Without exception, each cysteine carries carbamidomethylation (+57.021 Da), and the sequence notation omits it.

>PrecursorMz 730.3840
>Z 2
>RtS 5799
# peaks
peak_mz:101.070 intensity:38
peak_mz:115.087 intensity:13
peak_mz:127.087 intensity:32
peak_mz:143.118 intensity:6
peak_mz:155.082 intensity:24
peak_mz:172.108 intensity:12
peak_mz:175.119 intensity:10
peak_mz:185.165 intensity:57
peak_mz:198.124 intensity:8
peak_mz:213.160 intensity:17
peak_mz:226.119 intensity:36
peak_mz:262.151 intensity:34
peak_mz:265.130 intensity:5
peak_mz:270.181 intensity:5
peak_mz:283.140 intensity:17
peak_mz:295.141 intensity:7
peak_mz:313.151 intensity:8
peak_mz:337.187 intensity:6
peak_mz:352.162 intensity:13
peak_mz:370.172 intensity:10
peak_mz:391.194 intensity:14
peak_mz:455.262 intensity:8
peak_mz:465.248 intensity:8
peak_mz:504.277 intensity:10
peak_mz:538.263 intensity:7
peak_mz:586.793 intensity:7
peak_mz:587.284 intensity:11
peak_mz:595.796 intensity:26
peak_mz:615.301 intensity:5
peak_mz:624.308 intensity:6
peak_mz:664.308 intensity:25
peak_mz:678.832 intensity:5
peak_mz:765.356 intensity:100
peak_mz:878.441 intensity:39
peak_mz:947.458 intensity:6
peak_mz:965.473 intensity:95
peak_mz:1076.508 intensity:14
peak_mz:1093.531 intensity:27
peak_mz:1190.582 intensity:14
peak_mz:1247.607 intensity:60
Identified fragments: 175.12 [y1 +R], 262.15 [y2 +S], 391.19 [y3 +E], 504.28 [y4 +L], 664.31 [y5 +C], 765.36 [y6 +T], 878.44 [y7 +I], 965.47 [y8 +S], 1093.53 [y9 +Q], 1190.58 [y10 +P], 595.80 [y10^2], 1247.61 [y11 +G], 624.31 [y11^2], 213.16 [b2 +LV], 270.18 [b3 +G], 947.46 [y8-H2O], 1076.51 [y9-NH3], 538.26 [y9-H2O^2], 586.79 [y10-H2O^2], 587.28 [y10-NH3^2], 615.30 [y11-H2O^2], 185.17 [a2], 127.09 [internal-GP-CO], 155.08 [internal-GP], 198.12 [internal-PQ-CO], 226.12 [internal-PQ], 283.14 [internal-GPQ], 295.14 [internal-PQS-H2O], 313.15 [internal-PQS], 370.17 [internal-GPQS], 101.07 [immonium Q]
Best hit: LVGPQSITCLESR, confident, 99%
Cleavages seen: 11 of 12; Neutral mass: 1458.753 Da

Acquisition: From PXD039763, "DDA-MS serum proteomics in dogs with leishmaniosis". The sample is from Canis lupus familiaris. Sample conditions: material: serum; extract: SCX elution 100 mM NH4HCO3. Digestion enzyme: trypsin. Mass spectrometer used: Q Exactive.